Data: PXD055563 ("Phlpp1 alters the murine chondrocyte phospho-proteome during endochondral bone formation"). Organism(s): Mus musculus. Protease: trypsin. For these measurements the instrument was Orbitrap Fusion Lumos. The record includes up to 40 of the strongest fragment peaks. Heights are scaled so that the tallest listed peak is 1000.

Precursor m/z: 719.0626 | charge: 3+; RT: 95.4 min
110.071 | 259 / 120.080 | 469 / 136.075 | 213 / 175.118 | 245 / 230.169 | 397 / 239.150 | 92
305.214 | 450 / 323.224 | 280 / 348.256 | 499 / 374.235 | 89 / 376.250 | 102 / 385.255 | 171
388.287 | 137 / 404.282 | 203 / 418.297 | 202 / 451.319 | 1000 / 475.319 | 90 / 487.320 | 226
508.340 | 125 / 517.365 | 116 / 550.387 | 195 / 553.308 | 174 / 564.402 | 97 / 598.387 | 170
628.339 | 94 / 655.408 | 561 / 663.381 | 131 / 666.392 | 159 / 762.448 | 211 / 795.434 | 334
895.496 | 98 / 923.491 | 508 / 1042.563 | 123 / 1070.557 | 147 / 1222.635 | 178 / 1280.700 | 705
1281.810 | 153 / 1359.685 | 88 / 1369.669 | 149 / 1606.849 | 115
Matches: {"VRPAELEQFESTIGFK(+304.21)": 0.99}
Calculated monoisotopic mass: 2154.1646 Da; Organism: Mus musculus; Order not fixed by the main ion series: V1-E5, E10-I13
Annotation:
451.319	y(1) +K(+304.21)
598.387	y(2) +F
655.408	y(3) +G
553.308	b(5)
666.392	b(6) +L
795.434	b(7) +E
923.491	b(8) +Q
1070.557	b(9) +F
239.150	b(2)-17
120.080	b(2)-17(2+)
1369.669	b(12)-18
895.496	a(8)
1042.563	a(9)
305.214	tag ion